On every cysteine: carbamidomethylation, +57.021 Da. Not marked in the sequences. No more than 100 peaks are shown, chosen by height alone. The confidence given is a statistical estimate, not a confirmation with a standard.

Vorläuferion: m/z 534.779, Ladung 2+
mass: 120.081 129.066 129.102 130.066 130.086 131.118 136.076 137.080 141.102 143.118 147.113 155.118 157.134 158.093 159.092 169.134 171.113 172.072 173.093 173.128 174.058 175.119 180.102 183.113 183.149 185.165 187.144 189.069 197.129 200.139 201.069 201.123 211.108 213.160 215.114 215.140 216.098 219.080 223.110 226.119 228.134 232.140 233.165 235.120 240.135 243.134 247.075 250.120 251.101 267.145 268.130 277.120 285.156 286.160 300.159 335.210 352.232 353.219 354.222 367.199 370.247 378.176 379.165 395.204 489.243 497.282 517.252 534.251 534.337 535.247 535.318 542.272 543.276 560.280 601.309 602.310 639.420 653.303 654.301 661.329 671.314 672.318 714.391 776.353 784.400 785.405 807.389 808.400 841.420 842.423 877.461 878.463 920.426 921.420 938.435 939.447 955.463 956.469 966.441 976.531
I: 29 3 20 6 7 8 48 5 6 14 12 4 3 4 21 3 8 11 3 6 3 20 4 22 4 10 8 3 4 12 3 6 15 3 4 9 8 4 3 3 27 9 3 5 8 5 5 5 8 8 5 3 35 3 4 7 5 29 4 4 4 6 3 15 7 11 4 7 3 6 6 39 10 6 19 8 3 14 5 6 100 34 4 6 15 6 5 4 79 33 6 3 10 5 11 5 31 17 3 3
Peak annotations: 671.314: y5, 841.420: y7, 136.076: imm Y, 542.272: y4, 285.156: b3, 672.318: y5 isotope, 842.423: y7 isotope, 955.463: y8, 120.081: imm F, 228.134: b2, 175.119: y1, 956.469: y8 isotope, 395.204: y3, 211.108: b2-NH3, 784.400: y6, 653.303: y5-H2O, 143.118: internal-GI-CO, 200.139: a2, 938.435: y8-NH3, 172.072: internal-NG, 543.276: y4 isotope, 232.140: y2, 215.140: internal-IE-CO, 267.145: b3-H2O, 171.113: internal-GI, 378.176: y3-NH3, 785.405: y6 isotope, 137.080: imm Y isotope, 243.134: internal-IE, 268.130: b3-NH3, 654.301: y5-H2O isotope, 939.447: y8-NH3 isotope, 158.093: y1-NH3, 215.114: y2-NH3, 286.160: b3 isotope, 277.120: internal-EF
ID: LNGIEFYGR
P(correct): 99%
Modifications: none
Explained intensity: 62%
Backbone bonds with an ion: 8 of 8
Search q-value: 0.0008
Precursor neutral mass: 1067.543 Da
Termini: one end was not made by the enzyme
Order not fixed by the main ion series: none

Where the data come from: The sample: organism: Turritopsis sp; material: cyst; treatment: mechanical injury. The peptides result from digestion with trypsin. For these measurements the instrument was LTQ Orbitrap and fragmentation was done by HCD.